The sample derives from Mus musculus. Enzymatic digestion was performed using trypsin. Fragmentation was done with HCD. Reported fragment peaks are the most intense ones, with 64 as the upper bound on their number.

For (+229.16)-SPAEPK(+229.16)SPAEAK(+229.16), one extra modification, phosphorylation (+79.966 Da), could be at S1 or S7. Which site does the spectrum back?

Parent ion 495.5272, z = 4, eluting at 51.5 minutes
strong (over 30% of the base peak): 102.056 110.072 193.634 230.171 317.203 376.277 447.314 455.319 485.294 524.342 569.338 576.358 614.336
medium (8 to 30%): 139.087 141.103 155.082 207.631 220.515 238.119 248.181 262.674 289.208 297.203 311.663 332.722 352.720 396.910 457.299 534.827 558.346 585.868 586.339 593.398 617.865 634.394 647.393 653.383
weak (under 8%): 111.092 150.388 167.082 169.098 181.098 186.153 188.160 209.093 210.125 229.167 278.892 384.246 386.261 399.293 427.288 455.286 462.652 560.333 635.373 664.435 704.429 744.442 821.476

Site = S7; peptide = (+229.16)-SPAEPK(+229.16)S(+79.97)PAEAK(+229.16). Ion(s) b1 at 317.203, b3 at 485.294 and b4 at 614.336: match for S7, no match for S1.

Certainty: 0.99
Peak labels:
ion	m/z
intact tag	230.171
b3	485.294
internal PK(+229.16)	455.319
y2	447.314
b1	317.203
b4	614.336
y3	576.358
y1	376.277
imm E	102.056
b7-H3PO4^2+	569.338
a3	457.299
a4	586.339
b6^2+	534.827
y8-H3PO4^2+	634.394
y4	647.393
a1	289.208
b8-H3PO4^2+	617.865
y3-H2O	558.346
internal PA-CO	141.103
b9-H3PO4^2+	653.383
y7-H3PO4^2+	585.868
internal PA	169.098
a2	386.261
y5	744.442